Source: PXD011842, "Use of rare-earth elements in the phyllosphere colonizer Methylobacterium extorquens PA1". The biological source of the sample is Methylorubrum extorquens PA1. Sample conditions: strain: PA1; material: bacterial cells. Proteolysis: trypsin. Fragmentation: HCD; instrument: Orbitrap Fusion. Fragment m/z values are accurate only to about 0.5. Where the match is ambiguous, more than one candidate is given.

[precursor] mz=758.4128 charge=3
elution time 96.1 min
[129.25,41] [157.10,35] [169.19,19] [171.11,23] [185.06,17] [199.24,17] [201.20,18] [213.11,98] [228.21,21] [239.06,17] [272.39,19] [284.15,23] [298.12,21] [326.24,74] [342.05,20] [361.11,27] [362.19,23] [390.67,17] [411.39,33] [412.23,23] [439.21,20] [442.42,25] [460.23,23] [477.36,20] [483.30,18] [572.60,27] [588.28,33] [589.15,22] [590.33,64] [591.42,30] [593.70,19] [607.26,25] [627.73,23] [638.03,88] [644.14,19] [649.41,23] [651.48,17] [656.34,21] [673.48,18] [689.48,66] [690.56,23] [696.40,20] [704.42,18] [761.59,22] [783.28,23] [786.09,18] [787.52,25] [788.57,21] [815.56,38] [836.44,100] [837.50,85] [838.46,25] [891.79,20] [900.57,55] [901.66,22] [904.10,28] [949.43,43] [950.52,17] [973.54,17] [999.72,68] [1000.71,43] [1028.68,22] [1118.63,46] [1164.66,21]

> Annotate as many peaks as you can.
477.36 y4
590.33 y5 +I
689.48 y6 +V
836.44 y7 +F
949.43 y8 +L
638.03 y11++ +PDL
185.06 b2 +AL
900.57 b10
999.72 b11 +V
129.25 y1-H2O
460.23 y4-NH3
157.10 a2
591.42 y5 isotope
690.56 y6 isotope
901.66 b10 isotope
950.52 y8 isotope
1000.71 b11 isotope

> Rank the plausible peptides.
ALGGIKDMGGVPDLLFVIDTNK
Conf.: 0.99

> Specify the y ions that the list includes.
y4, y5, y6, y7, y8 and y11.

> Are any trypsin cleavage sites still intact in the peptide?
The count is 1, after K6.